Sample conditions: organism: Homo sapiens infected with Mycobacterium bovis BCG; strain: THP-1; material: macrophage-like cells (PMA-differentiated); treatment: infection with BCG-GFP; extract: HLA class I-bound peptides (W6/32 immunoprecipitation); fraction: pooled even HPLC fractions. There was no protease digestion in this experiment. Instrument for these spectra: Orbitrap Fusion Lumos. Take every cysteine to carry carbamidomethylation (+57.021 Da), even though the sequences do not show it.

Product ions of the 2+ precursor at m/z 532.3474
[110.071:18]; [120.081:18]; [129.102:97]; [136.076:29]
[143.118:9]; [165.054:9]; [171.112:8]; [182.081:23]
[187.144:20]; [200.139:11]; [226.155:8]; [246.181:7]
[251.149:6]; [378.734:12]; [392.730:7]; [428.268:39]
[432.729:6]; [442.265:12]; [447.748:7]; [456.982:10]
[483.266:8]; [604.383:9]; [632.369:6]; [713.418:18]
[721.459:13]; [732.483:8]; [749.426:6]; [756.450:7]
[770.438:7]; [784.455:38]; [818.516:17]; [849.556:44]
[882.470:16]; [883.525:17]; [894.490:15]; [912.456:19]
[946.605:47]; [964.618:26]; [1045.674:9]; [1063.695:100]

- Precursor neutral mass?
  1062.680 Da, the result of (m/z minus 1.00728) times 2.

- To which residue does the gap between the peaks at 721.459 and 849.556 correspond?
  The gap comes to 128.097. The residue that fits is lysine (K), residue mass 128.095.

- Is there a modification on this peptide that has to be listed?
  No reportable modification.

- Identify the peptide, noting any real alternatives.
  - TLKKYIAKV	very high, 98%

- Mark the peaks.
  imm(Y) (136.076) | a2 (187.144) | y2 (246.181) | y6 (721.459) | b7 (818.516) | y7 (849.556) | b8 (946.605)